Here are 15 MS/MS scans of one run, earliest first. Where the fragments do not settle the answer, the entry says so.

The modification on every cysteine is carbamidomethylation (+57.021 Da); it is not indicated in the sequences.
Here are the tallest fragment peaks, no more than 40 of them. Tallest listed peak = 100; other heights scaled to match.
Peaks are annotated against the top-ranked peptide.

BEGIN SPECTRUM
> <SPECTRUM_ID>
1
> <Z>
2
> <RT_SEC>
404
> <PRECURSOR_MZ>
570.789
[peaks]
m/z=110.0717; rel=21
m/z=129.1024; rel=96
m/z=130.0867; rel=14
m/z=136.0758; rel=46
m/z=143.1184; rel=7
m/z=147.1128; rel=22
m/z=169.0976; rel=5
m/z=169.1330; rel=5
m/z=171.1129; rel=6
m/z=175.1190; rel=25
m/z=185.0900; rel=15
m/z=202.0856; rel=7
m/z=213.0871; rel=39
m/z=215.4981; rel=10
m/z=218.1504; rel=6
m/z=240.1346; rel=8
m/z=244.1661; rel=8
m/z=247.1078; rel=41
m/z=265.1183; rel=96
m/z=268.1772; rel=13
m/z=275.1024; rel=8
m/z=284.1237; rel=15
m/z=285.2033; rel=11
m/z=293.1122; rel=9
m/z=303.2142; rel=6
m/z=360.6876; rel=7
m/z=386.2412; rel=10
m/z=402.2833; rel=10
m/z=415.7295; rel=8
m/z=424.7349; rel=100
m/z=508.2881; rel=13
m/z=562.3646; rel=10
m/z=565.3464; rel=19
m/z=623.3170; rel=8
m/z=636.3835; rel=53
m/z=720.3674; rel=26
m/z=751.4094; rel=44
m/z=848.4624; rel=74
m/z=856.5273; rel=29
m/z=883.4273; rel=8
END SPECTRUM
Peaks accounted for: no ion series assigned
Candidates: not identified

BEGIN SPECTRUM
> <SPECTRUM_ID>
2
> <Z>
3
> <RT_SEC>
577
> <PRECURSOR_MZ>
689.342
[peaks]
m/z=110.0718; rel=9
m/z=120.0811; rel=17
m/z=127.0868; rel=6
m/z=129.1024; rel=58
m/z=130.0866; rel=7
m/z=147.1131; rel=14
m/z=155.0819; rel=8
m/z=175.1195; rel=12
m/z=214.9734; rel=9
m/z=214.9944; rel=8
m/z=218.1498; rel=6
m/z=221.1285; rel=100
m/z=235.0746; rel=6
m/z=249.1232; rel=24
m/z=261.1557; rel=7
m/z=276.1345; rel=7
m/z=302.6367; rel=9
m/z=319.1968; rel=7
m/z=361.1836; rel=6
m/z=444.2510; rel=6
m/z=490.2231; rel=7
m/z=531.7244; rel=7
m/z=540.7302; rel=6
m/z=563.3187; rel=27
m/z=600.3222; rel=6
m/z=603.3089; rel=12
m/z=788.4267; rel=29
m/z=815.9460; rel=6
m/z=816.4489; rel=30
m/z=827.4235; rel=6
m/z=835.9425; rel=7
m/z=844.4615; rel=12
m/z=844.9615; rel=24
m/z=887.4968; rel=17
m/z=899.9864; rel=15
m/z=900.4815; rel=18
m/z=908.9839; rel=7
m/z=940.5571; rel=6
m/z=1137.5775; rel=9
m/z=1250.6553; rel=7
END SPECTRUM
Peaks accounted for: 110.0718 immonium H, 175.1195 y1, 235.0746 b2, 361.1836 y3, 444.2510 y8++, 490.2231 y4, 531.7244 b11-H2O++, 540.7302 b11++, 603.3089 y5, 788.4267 y7, 887.4968 y8
Candidates:
#1 M(+15.99)SGGDHIHAGTVVGKLEGER	90%
Chemical formula: C85H140N28O30S | Explained intensity: 20% | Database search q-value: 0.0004 | Order taken from the database: M1-S2, G3-T11, G14-K15, G18-E19

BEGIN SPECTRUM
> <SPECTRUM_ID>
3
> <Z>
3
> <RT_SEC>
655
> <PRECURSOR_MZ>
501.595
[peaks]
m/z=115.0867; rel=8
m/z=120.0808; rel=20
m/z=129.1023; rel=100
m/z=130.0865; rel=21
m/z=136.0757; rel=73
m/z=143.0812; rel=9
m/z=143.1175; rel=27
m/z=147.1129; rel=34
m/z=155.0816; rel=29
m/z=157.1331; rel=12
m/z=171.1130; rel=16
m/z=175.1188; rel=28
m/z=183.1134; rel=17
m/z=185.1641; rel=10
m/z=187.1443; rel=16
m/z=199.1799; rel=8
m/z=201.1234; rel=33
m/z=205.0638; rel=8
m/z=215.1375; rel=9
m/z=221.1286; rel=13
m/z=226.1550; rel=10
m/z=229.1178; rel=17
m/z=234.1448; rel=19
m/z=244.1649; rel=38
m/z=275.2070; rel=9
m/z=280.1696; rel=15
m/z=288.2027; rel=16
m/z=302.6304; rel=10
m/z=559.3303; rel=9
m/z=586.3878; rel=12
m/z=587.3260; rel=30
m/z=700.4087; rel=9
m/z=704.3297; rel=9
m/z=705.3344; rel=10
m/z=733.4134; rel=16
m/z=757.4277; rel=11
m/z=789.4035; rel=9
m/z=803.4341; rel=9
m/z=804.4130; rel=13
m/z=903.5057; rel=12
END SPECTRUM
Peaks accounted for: 129.1023 y1-H2O, 130.0865 y1-NH3, 147.1129 y1, 201.1234 a2, 229.1178 b2, 234.1448 y2, 705.3344 y6, 804.4130 y7
Candidates:
#1 LDLNDKVNVEESK	90%
Chemical formula: C63H107N17O25 | Explained intensity: 32% | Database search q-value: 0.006 | Order taken from the database: L1-D2, L3-K6, N8-E11

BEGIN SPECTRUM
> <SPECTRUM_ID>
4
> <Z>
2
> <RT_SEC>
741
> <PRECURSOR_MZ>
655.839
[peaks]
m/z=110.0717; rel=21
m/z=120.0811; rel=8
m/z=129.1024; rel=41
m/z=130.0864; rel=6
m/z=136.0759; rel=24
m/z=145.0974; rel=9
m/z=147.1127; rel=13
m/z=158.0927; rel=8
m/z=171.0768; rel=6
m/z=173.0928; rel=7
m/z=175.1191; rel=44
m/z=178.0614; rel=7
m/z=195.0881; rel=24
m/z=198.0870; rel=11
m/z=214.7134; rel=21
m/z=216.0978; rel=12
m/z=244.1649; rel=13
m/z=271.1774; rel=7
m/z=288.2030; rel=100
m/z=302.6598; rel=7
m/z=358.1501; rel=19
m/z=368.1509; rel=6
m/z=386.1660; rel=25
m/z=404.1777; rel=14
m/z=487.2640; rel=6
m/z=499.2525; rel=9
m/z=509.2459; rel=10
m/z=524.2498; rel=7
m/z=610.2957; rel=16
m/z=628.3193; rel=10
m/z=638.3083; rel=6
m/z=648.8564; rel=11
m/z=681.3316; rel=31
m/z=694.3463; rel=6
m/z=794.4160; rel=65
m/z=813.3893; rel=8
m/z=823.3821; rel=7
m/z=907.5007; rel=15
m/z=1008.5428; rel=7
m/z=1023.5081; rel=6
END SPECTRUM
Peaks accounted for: 136.0759 immonium Y, 145.0974 int. AT-CO, 158.0927 y1-NH3, 171.0768 b2-H2O, 173.0928 int. AT, 175.1191 y1, 198.0870 int. TN-H2O, 216.0978 int. TN, 386.1660 b4-H2O, 404.1777 b4, 499.2525 b5-H2O, 509.2459 y5, 610.2957 y6, 681.3316 y7, 794.4160 y8, 907.5007 y9, 1008.5428 y10
Candidates:
#1 STNTIIATGGYGR	99%
Chemical formula: C55H91N17O20 | Explained intensity: 46% | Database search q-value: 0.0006 | Order taken from the database: S1-N3, G9-G12

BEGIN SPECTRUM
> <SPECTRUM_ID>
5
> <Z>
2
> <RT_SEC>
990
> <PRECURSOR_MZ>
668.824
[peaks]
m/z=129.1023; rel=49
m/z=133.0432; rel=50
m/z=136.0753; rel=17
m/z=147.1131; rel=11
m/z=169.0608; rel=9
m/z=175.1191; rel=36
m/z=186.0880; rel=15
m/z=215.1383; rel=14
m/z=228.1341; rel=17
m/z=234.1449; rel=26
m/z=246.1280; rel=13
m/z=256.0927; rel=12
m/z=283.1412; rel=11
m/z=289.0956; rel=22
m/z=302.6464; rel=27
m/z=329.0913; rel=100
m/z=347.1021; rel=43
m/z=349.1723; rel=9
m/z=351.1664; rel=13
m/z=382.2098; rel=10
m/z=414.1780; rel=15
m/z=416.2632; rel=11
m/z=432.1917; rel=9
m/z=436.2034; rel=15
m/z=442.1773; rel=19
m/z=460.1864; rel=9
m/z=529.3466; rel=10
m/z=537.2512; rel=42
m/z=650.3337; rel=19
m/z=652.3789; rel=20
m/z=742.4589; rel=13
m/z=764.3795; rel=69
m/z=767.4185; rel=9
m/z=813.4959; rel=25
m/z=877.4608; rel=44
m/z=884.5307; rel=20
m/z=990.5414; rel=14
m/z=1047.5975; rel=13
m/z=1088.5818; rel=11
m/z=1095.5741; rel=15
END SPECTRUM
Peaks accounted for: 129.1023 y1-H2O, 133.0432 immonium C(cam), 147.1131 y1, 169.0608 b2-H2O, 215.1383 int. IT, 228.1341 int. IN, 234.1449 y2, 329.0913 b3-H2O, 347.1021 b3, 349.1723 y3, 432.1917 a4, 436.2034 y4, 442.1773 b4-H2O, 460.1864 b4, 537.2512 y5, 650.3337 y6, 764.3795 y7, 877.4608 y8, 990.5414 y9
Candidates:
#1 EGCLINITSDSK	99%
Chemical formula: C54H93N15O22S | Explained intensity: 63% | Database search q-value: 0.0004 | Order taken from the database: E1-C3

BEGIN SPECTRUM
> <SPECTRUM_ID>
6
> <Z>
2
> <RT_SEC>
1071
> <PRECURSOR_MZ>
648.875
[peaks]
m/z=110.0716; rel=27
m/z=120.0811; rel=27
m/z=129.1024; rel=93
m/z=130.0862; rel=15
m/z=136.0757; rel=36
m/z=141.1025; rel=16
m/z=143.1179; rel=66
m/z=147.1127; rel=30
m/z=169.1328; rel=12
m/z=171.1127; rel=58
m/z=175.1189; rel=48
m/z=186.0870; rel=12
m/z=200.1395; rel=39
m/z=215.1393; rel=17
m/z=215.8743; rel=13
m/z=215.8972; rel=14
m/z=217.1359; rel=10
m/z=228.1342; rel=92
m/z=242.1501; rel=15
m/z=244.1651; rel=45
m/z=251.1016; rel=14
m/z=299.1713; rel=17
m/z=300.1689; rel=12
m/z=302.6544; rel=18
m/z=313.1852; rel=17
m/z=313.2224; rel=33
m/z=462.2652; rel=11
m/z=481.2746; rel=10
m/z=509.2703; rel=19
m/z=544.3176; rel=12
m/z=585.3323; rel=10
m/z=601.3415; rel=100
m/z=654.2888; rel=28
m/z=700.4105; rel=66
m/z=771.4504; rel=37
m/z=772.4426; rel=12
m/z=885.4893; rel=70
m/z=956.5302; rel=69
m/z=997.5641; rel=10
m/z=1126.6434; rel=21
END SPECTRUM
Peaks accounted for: 143.1179 a2, 171.1127 b2, 175.1189 y1, 186.0870 int. AN, 200.1395 a3, 228.1342 b3, 242.1501 int. GLA, 299.1713 int. LAN, 313.1852 int. QAL, 509.2703 b6-NH3, 544.3176 y5, 601.3415 y6, 700.4105 y7, 771.4504 y8, 885.4893 y9, 956.5302 y10
Candidates:
#1 AVGLANAVGGQALR	99%
Chemical formula: C55H97N19O17 | Explained intensity: 58% | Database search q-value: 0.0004 | Order taken from the database: A1-V2, G10-L13

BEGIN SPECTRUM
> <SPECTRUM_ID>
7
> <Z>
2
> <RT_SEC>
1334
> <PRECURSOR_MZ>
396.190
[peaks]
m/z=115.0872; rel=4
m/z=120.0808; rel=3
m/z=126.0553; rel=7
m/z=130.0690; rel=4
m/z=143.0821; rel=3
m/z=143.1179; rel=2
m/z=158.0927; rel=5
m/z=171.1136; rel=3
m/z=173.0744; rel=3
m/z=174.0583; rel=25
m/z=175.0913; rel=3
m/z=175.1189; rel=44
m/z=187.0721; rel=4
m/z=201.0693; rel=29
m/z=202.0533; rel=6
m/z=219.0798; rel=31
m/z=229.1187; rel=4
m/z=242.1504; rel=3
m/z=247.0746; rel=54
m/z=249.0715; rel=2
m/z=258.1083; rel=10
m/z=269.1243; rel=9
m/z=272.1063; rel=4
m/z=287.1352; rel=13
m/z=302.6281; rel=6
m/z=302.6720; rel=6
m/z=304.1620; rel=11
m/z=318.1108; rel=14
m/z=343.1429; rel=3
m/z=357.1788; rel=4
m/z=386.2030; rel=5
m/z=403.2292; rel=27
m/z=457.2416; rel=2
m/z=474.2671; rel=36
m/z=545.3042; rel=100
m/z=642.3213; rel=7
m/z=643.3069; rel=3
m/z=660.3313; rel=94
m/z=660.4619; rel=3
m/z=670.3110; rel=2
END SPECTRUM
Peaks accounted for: 115.0872 int. AA-CO, 143.0821 int. AA, 143.1179 int. AV-CO, 158.0927 y1-NH3, 171.1136 int. AV, 175.1189 y1, 187.0721 int. DA, 219.0798 a2, 229.1187 int. VE, 242.1504 int. AAV, 247.0746 b2, 258.1083 int. DAA, 287.1352 y2-NH3, 304.1620 y2, 318.1108 b3, 357.1788 int. DAAV, 386.2030 y3-NH3, 403.2292 y3, 457.2416 y4-NH3, 474.2671 y4, 545.3042 y5, 642.3213 y6-H2O, 643.3069 y6-NH3, 660.3313 y6
Candidates:
#1 MDAAVER	99%
Chemical formula: C31H54N10O12S | Explained intensity: 81% | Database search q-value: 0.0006 | Order taken from the database: none

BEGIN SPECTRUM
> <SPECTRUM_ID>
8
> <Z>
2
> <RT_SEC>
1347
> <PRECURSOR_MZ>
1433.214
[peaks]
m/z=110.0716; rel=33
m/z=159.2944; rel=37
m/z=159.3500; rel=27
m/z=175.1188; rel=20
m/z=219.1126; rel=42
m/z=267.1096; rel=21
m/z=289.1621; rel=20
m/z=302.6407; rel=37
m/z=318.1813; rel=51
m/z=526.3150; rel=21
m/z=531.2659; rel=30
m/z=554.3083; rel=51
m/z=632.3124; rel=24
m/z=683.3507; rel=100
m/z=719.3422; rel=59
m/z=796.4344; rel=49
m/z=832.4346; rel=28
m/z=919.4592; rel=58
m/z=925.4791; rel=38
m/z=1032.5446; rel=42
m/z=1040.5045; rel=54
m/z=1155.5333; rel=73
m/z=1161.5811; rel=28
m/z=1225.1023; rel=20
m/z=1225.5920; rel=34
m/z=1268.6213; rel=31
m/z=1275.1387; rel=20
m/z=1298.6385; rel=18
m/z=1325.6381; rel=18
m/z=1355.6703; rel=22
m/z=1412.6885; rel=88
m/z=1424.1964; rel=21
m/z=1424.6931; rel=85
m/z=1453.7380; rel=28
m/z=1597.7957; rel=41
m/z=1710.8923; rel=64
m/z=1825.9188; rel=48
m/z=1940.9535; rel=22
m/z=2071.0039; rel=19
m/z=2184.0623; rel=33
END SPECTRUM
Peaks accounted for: 110.0716 immonium H, 175.1188 y1, 219.1126 b2, 267.1096 int. HE, 289.1621 y3, 318.1813 b3, 526.3150 a5, 531.2659 y6, 554.3083 b5, 632.3124 y7, 683.3507 b6, 719.3422 y8, 796.4344 b7, 832.4346 y9, 919.4592 y10, 925.4791 b8, 1032.5446 y11, 1040.5045 b9, 1155.5333 b10, 1161.5811 y12, 1225.1023 y24++, 1268.6213 b11, 1298.6385 y13, 1325.6381 b12, 1355.6703 y14, 1412.6885 y15, 1424.1964 precursor-H2O++, 1424.6931 precursor-NH3++, 1453.7380 b13, 1597.7957 y17, 1710.8923 y18, 1825.9188 y19, 1940.9535 y20
Candidates:
#1 AFVVHELEDDLGKGGHELSLSTGNAGGR	99%
Chemical formula: C122H193N37O43 | Explained intensity: 87% | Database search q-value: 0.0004 | Order taken from the database: A1-F2, G23-A25

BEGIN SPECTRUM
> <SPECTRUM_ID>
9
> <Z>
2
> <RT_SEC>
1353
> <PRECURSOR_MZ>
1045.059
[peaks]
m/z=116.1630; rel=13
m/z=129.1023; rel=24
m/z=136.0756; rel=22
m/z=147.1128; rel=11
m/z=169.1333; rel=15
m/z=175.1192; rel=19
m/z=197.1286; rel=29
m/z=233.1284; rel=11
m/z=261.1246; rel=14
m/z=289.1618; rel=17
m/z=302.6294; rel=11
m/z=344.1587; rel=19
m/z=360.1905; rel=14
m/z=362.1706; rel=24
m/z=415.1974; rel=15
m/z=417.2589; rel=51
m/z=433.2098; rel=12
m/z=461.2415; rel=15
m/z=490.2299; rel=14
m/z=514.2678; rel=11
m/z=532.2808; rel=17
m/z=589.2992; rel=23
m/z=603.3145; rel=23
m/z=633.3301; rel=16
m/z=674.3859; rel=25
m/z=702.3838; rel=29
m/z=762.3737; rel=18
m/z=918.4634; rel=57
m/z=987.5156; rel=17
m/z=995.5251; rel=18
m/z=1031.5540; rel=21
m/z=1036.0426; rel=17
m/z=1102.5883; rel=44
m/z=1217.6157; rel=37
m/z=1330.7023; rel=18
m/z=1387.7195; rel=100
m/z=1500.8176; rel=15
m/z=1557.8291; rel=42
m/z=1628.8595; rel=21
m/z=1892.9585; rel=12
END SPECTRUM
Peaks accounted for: 136.0756 immonium Y, 169.1333 a2, 175.1192 y1, 197.1286 b2, 233.1284 int. PY-CO, 261.1246 int. PY, 289.1618 y3, 344.1587 int. PYT-H2O, 360.1905 b3, 362.1706 int. PYT, 417.2589 y4, 433.2098 int. PYTA, 461.2415 b4, 490.2299 int. PYTAG, 514.2678 b5-H2O, 532.2808 b5, 589.2992 b6, 603.3145 int. PYTAGI, 633.3301 y6, 674.3859 a7, 702.3838 b7, 762.3737 y7, 918.4634 y9, 987.5156 b10, 995.5251 y20++, 1031.5540 y10, 1036.0426 precursor-H2O++, 1102.5883 y11, 1217.6157 y12, 1330.7023 y13, 1387.7195 y14, 1500.8176 y15, 1557.8291 b16, 1628.8595 y17, 1892.9585 y19
Candidates:
#1 VPYTAGIGLDAIGVETDKGGR	90%
Chemical formula: C91H149N25O31 | Explained intensity: 92% | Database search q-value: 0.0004 | Order taken from the database: G13-V14

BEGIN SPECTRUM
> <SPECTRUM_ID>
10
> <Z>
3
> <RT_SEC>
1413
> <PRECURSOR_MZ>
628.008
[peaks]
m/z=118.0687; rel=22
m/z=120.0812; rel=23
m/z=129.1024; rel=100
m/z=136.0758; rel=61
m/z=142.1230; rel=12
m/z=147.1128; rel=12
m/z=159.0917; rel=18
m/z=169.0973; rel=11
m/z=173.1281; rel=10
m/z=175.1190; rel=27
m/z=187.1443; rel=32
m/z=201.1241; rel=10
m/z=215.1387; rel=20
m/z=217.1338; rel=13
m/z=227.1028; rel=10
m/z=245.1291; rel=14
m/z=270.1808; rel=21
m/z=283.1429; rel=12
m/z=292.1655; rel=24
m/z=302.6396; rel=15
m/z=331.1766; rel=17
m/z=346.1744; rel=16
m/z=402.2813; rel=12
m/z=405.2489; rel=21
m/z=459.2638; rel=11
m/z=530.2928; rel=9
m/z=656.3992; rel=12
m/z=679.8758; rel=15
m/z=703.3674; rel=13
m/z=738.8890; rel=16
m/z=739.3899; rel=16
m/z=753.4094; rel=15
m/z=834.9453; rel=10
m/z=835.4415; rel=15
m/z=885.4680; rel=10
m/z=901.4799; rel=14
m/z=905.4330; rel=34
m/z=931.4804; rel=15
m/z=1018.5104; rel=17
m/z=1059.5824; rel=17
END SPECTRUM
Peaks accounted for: 175.1190 y1, 201.1241 a2, 901.4799 y8
Candidates:
#1 LDEAVSVPAVGDDQVLVR	60%
#2 TQFGYILSERSLKPDK	10%
More than one peptide fits the precursor and some of the fragments.

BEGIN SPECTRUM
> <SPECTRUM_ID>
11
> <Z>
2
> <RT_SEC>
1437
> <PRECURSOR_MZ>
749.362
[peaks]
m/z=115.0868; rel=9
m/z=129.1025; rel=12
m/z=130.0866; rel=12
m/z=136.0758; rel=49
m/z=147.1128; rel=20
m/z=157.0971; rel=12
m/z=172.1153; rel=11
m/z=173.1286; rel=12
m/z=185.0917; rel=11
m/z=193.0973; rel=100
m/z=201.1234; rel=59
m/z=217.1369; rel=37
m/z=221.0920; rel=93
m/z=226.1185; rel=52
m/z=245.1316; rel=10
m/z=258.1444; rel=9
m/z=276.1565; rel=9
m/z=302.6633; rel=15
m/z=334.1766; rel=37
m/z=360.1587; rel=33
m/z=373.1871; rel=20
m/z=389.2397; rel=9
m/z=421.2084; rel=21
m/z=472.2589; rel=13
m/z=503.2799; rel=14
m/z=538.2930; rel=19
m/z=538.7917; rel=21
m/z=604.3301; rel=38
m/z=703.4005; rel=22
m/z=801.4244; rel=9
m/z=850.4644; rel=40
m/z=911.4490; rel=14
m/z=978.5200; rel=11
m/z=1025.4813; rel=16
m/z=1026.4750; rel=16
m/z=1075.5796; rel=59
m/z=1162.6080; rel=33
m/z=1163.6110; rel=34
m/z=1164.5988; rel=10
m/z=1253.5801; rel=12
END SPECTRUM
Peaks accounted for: 217.1369 a2, 245.1316 b2, 360.1587 b3, 1025.4813 y9
Candidates:
#1 MIDINGSACFLTR	90%
Chemical formula: C63H104N18O20S2 | Explained intensity: 9% | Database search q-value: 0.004 | Order taken from the database: M1-I2, N5-R13
Likely co-fragmented peptide: GYISPQFVTNLEK, 2+, precursor 748.40. Ions: 147.1128 y1, 221.0920 b2, 276.1565 y2, 334.1766 b3, 389.2397 y3, 421.2084 b4, 503.2799 y4, 604.3301 y5, 703.4005 y6, 850.4644 y7, 978.5200 y8, 1075.5796 y9, 1162.6080 y10

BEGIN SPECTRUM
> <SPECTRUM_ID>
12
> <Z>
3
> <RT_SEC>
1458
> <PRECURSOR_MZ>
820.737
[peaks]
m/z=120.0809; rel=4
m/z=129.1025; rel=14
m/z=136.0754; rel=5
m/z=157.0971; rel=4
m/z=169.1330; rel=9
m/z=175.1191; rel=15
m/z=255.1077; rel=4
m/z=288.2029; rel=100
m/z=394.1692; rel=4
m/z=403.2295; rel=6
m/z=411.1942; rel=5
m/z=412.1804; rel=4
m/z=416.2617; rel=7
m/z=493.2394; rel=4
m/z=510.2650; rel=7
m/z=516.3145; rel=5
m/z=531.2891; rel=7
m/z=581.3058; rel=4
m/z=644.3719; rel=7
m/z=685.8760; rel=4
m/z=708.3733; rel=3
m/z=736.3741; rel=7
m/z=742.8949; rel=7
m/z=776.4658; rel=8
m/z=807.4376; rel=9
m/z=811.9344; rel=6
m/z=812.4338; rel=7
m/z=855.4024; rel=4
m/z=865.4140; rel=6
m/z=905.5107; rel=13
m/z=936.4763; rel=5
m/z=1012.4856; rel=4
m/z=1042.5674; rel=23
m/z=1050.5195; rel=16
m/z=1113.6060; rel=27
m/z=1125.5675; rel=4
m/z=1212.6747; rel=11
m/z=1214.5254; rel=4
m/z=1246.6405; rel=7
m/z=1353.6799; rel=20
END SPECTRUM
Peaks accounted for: 120.0809 immonium F, 136.0754 immonium Y, 175.1191 y1, 416.2617 y4, 531.2891 y5, 644.3719 y6, 807.4376 y7, 855.4024 b7, 936.4763 y8, 1050.5195 y9, 1246.6405 y11
Candidates:
#1 FKDGYMISSGQPVNEYIDAAVR	90%
Chemical formula: C109H166N28O35S | Explained intensity: 21% | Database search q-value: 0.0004 | Order taken from the database: F1-I7, S8-Q11, P12-V13, A19-V21

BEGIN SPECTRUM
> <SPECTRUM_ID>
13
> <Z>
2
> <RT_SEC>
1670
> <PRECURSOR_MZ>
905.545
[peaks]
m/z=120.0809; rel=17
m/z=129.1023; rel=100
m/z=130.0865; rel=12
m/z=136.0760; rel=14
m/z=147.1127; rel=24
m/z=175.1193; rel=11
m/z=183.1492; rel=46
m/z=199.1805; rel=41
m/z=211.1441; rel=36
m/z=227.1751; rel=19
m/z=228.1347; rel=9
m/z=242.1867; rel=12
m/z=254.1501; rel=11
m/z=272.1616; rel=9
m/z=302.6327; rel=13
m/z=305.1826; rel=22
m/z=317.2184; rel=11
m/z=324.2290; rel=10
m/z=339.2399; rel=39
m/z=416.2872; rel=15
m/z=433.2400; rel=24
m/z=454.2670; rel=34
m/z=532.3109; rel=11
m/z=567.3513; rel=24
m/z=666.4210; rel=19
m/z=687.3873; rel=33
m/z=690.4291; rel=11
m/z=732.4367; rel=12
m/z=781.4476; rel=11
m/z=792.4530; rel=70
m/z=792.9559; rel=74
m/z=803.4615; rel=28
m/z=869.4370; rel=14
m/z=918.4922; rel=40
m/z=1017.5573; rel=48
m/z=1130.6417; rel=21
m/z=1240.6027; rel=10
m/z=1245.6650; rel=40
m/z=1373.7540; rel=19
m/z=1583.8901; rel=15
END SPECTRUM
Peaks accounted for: 129.1023 y1-H2O, 130.0865 y1-NH3, 147.1127 y1, 183.1492 int. IP-CO, 199.1805 a2, 211.1441 int. IP, 227.1751 b2, 228.1347 int. VQ, 242.1867 int. LK, 254.1501 int. ASL-H2O, 272.1616 int. ASL, 305.1826 y3, 324.2290 b3, 339.2399 int. PLK, 433.2400 y4, 454.2670 int. PLKD, 532.3109 y5, 567.3513 int. PLKDI, 666.4210 int. PLKDIV, 687.3873 y13++, 732.4367 y7, 792.4530 y15++, 792.9559 y15++ iso1, 803.4615 y8, 918.4922 y9, 1017.5573 y10, 1130.6417 y11, 1245.6650 y12, 1373.7540 y13, 1583.8901 y15
Candidates:
#1 LIPLKDIVDASLVQSAK	99%
Chemical formula: C82H144N20O25 | Explained intensity: 88% | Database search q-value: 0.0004 | Order taken from the database: S11-L12, S15-A16

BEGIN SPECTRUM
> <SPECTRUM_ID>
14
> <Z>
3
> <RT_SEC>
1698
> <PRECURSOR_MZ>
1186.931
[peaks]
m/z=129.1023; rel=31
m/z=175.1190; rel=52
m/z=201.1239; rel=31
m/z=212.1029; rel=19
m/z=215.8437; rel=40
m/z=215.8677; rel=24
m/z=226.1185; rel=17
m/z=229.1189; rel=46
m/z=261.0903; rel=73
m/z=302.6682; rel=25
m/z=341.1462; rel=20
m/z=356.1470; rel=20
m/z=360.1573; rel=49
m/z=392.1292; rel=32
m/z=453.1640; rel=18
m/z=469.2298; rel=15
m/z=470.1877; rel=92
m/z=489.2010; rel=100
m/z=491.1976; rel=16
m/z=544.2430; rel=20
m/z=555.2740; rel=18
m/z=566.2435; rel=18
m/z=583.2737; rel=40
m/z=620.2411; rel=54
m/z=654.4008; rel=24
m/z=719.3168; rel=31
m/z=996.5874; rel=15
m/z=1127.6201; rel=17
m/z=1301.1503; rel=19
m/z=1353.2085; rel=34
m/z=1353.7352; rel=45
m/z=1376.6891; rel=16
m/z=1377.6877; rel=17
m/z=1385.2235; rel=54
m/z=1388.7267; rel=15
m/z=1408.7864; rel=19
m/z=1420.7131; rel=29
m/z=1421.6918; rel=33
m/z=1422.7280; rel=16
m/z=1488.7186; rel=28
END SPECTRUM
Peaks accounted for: 175.1190 y1, 201.1239 a2, 212.1029 int. NP, 226.1185 int. PAG, 229.1189 b2, 261.0903 int. ME, 360.1573 b3, 392.1292 int. MEM, 489.2010 b4, 491.1976 int. MEMV, 620.2411 b5, 654.4008 y5, 719.3168 b6, 996.5874 y9, 1127.6201 y10, 1301.1503 y25++, 1353.2085 y27-CH4SO++, 1376.6891 y27-NH3++, 1385.2235 y27++, 1388.7267 y28-CH4SO++, 1408.7864 y13, 1420.7131 y28++
Candidates:
#1 DIMEMVAPAGPM(+15.99)YQAGTLSGNPLAMTAGIHTLKR	85%
#2 DIMEMVAPAGPMYQAGTLSGNPLAM(+15.99)TAGIHTLKR	5%
The site of the modification is ambiguous.
Chemical formula: C153H252N42O47S4 | Explained intensity: 59% | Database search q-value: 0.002 | Order taken from the database: D1-I2, P8-A9, G10-N21, P22-A24, T26-I29, H30-K33

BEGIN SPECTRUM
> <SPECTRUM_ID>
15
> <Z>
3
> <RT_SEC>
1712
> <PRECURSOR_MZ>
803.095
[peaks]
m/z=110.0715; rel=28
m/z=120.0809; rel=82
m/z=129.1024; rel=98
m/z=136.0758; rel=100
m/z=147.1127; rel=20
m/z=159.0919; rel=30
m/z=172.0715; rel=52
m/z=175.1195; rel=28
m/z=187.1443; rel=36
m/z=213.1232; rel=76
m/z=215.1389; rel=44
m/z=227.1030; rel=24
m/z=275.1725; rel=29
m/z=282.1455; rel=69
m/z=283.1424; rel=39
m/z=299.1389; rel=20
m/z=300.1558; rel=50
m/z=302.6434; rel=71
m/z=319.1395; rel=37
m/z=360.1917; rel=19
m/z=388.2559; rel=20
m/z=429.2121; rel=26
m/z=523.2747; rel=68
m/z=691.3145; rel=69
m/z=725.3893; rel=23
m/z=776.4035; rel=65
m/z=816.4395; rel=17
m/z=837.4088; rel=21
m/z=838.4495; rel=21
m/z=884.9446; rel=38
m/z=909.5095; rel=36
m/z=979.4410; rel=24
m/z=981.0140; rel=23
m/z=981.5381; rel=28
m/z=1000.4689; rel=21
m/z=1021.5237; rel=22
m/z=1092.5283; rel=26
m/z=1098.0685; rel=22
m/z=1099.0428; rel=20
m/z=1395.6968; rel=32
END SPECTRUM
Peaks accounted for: 110.0715 immonium H, 120.0809 immonium F, 129.1024 y1-H2O, 147.1127 y1, 213.1232 b2, 275.1725 y3, 282.1455 b3-H2O, 300.1558 b3, 388.2559 y4, 429.2121 b4-H2O, 725.3893 y7, 776.4035 b15-H2O++, 816.4395 y16++, 909.5095 y9, 981.0140 y19++, 1098.0685 y21++
Candidates:
#1 (+42.01)-AVSFSELHTADGLKALEAHLAGK	90%
Chemical formula: C107H171N29O34 | Explained intensity: 44% | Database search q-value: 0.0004 | Order taken from the database: A1-V2, S5-L7, H8-K14, A15-L16, E17-H19, A21-G22

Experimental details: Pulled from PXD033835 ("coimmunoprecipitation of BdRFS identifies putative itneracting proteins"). In terms of species, the sample is from Brachypodium distachyon. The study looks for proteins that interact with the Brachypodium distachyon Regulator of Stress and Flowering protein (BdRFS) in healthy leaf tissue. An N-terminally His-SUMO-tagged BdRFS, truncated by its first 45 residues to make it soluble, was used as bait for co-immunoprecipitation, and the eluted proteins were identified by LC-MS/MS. Proteolytic enzyme: trypsin. Setup: Q Exactive HF, HCD.